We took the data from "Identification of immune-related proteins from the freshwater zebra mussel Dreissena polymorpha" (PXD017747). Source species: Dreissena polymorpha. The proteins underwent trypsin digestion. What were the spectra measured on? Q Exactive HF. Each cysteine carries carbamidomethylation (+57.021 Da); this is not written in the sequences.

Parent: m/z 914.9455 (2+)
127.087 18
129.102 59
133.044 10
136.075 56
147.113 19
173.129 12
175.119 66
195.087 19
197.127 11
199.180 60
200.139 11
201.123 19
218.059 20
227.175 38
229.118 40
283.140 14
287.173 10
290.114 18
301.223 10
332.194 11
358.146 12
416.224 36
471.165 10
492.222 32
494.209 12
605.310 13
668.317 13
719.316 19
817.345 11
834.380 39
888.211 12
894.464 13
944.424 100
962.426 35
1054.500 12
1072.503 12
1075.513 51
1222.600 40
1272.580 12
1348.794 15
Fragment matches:
mz,ion
147.113,y1 +K
332.194,y3 +NA
492.222,y4 +C
605.310,y5 +L
834.380,y7 +ND
962.426,y8 +Q
1075.513,y9 +L
1222.600,y10 +F
227.175,b2 +LL
129.102,y1-H2O
200.139,y2-H2O
201.123,y2-NH3
817.345,y7-NH3
944.424,y8-H2O
199.180,a2
218.059,internal GC
229.118,internal DL
494.209,internal LGCY
133.044,imm(C(cam))
136.075,imm(Y)
Sequence: LLGCYFLQNDLCNAK
Assignment confidence: highly likely
Mods: only the fixed ones
Calculated mass: 1827.8648 Da
Precursor mass error: +6.4 ppm
Explained intensity: 66%
Backbone bonds with an ion: 9 of 14
Protein: CSN8/PSMD8/EIF3K domain-containing protein (DPMN_188832, A0A9D4DRG1)
Neutral mass: 1827.876 Da